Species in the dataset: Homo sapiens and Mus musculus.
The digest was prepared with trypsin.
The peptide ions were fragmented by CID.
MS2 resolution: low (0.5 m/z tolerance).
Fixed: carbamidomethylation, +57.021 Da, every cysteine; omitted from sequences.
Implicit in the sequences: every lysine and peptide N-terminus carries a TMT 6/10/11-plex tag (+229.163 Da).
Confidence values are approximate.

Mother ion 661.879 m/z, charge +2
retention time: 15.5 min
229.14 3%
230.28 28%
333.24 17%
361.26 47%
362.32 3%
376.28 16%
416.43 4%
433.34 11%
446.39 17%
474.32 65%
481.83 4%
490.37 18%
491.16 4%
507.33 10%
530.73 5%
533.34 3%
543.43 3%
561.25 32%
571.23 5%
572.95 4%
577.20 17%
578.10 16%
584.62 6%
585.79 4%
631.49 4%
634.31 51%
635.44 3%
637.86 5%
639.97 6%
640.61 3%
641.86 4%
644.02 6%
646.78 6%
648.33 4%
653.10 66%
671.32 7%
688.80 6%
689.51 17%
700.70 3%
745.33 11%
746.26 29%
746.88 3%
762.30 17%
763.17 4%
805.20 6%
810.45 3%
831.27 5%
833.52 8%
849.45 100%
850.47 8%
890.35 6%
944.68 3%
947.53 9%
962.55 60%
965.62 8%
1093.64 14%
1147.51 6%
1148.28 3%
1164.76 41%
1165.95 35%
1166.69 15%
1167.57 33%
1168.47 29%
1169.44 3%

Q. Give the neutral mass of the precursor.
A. 1321.743 Da [(m/z − 1.00728) × 2].

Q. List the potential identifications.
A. MISQGSGGK
Conf.: almost certain, 99%
Alternatives: -

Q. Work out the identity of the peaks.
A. 333.24 (a1), 361.26 (b1), 362.32 (b1 isotope), 376.28 (y1), 433.34 (y2), 446.39 (a2), 474.32 (b2), 481.83 (y8++), 490.37 (y3), 533.34 (a3), 543.43 (b3-H2O), 561.25 (b3), 577.20 (y4), 634.31 (y5), 635.44 (y5 isotope), 653.10 (parent-H2O++), 671.32 (b4-H2O), 689.51 (b4), 745.33 (y6-NH3), 746.26 (b5), 762.30 (y6), 763.17 (y6 isotope), 833.52 (b6), 849.45 (y7), 850.47 (y7 isotope), 890.35 (b7), 947.53 (b8), 962.55 (y8)